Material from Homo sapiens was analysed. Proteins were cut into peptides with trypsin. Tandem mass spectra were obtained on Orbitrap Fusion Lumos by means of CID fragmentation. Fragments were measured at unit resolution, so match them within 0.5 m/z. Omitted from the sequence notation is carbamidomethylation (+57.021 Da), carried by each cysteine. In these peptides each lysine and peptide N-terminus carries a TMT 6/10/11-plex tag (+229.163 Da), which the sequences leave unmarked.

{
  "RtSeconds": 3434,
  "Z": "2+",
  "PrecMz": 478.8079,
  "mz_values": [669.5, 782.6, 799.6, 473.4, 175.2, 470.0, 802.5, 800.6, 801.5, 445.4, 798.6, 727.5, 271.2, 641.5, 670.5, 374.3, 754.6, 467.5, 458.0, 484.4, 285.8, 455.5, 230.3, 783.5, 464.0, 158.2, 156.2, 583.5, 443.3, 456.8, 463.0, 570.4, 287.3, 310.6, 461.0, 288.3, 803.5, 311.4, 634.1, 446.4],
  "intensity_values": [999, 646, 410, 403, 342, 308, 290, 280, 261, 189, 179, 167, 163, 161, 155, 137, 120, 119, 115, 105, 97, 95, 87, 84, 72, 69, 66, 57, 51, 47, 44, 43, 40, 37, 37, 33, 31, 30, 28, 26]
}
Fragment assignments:
669.5  b5
782.6  b6
473.4  b3
175.2  y1
470.0  precursor-H2O 2+
445.4  a3
271.2  y2-NH3
641.5  a5
670.5  y6
374.3  b2
754.6  a6
484.4  y4
455.5  b3-H2O
783.5  b6 isotope
158.2  y1-NH3
583.5  y5
570.4  b4
287.3  b1
Likeliest peptide: GSVPVLR (0.99)
Chemical formula: C40[13C]4H78N11[15N]O11
Precursor error: -0.5 ppm
Explained intensity: 62%
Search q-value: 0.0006
Protein: DNA polymerase delta catalytic subunit (POLD1, P28340)
Measured neutral mass: 955.601 Da